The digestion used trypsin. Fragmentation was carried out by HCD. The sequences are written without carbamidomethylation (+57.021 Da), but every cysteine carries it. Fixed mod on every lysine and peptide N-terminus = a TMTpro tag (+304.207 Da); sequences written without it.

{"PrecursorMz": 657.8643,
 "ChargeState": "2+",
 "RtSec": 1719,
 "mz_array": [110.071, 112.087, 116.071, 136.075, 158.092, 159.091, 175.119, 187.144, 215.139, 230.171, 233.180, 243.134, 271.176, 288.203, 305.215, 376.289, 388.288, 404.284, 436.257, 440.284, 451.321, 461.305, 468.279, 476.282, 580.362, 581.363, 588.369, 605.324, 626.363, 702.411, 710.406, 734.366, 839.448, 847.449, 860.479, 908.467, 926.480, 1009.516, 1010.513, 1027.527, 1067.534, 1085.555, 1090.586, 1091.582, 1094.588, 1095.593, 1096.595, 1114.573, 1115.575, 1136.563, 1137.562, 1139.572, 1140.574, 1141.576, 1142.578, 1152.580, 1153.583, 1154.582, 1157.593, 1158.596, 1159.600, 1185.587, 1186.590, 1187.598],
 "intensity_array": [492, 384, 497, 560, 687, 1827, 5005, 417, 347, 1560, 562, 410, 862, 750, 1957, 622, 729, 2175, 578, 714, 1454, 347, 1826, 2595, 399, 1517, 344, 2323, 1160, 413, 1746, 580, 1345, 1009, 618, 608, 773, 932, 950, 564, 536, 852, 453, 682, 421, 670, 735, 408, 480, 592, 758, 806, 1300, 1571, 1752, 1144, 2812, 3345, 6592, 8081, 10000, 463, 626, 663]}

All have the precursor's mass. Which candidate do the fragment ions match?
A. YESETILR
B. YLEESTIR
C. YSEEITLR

Answer: B
A count of matched b and y ions gives 5 for A, 12 for B and 6 for C.

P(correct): 99%
Fragment assignments:
imm(R-NH3)	112.087
imm(Y)	136.075
y1-NH3	158.092
y1	175.119
y2-NH3	271.176
y2	288.203
intact tag	305.215
a1	440.284
b1	468.279
y4	476.282
b2	581.363
y5	605.324
b3	710.406
y6	734.366
b4	839.448
y7	847.449
b5-H2O	908.467
b5	926.480
b6-H2O	1009.516
b6-H2O isotope	1010.513
b6	1027.527